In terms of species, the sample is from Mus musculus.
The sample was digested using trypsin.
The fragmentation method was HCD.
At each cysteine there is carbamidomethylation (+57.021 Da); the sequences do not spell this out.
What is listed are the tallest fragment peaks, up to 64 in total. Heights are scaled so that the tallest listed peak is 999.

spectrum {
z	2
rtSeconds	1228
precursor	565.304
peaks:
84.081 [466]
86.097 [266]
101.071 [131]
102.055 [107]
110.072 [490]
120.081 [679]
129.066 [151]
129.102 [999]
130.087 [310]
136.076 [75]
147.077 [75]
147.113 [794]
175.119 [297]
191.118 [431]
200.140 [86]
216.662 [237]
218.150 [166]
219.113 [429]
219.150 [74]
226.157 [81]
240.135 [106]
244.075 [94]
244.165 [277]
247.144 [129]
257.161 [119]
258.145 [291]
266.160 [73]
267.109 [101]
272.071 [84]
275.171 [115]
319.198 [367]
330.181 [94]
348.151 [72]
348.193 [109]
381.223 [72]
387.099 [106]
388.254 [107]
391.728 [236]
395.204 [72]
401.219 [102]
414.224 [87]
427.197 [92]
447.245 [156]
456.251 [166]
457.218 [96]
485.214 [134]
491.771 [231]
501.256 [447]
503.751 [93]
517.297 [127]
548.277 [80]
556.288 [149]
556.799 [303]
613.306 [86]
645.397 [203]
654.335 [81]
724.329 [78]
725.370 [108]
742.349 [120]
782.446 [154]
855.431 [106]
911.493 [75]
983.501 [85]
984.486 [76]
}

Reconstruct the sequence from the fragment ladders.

Precursor (2+) at m/z 565.304: neutral mass 1128.593 Da.

y ions in order from the C-terminus, measured from water plus a proton (19.018):
y1 147.113: +128.095 = K
y2 275.171: +128.058 = Q
y3 388.254: +113.083 = L/I
y4 517.297: +129.043 = E
y5 645.397: +128.100 = K
y6 782.446: +137.049 = H
y7 911.493: +129.047 = E
Interval from the last y ion to the full peptide (MH+): 218.11 = a gap (could be A + F, in either order)

b ions: N-terminus first, starting mass one proton (1.007):
b2 219.113: +218.106 = a gap (could be A + F, in either order)
b3 348.151: +129.038 = E
b4 485.214: +137.063 = H
b5 613.306: +128.092 = K
b6 742.349: +129.043 = E
b7 855.431: +113.082 = L/I
b8 983.501: +128.070 = Q
Interval from the last b ion to the full peptide (MH+ less H2O): 128.09 = K

Result: <gap 218.106>EHKELQK, incomplete where a mass is shown. L = Leu or Ile.

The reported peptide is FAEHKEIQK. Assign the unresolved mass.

218.106: FA, 218.106 by calculation
Calculated mass 1128.593 Da; observed 1128.593 Da.

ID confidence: 99%
Assignments: 84.081 -> imm. K-17, 86.097 -> imm. L/I, 101.071 -> imm. Q, 102.055 -> imm. E, 110.072 -> imm. H, 120.081 -> imm. F, 129.102 -> y1-18, 130.087 -> y1-17, 147.113 -> y1, 191.118 -> a2, 219.113 -> b2, 257.161 -> y2-18, 258.145 -> y2-17, 266.160 -> int. HK, 267.109 -> int. EH, 275.171 -> y2, 348.151 -> b3, 388.254 -> y3, 391.728 -> y6(2+), 395.204 -> int. EHK, 447.245 -> y7-18(2+), 456.251 -> y7(2+), 457.218 -> a4, 485.214 -> b4, 491.771 -> y8(2+), 517.297 -> y4, 556.288 -> parent-18(2+), 556.799 -> parent-17(2+), 613.306 -> b5, 645.397 -> y5, 724.329 -> b6-18, 742.349 -> b6, 782.446 -> y6, 855.431 -> b7, 911.493 -> y7, 983.501 -> b8